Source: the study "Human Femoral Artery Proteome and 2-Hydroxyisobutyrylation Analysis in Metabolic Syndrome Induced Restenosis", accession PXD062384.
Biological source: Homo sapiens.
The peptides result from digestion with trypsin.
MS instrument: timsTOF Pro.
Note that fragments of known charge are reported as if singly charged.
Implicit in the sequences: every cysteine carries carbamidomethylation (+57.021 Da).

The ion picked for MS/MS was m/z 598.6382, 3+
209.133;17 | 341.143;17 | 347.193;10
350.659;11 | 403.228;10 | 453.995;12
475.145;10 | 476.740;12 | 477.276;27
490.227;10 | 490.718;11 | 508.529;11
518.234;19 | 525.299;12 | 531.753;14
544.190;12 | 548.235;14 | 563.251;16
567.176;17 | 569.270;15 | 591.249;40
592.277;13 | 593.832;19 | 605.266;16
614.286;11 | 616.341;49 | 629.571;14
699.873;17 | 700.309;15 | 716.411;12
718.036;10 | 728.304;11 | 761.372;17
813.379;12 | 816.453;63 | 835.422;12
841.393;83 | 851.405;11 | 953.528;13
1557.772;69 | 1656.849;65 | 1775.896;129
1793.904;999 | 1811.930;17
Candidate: HVCGHHLHTVGGVVER
Reliability: very high
Other contenders: none close
Modifications: only the fixed ones; Calculated mass: 1792.8904 Da; Mass error: +1.3 ppm; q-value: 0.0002; Source protein: RELT-like protein 1 (RELL1, Q8IUW5); Position in protein: 174-189; Taxon: Homo sapiens; Order not fixed by the main ion series: C3-H5, T9-V10, G11-V13, V14-R16
Peak labels:
y3 403.228
y10-NH3 2+ 525.299
a5 563.251
b5 591.249
y6 616.341
a6 700.309
b6 728.304
y8 816.453
b7 841.393
y9 953.528
y14 1557.772
y15 1656.849
p 1793.904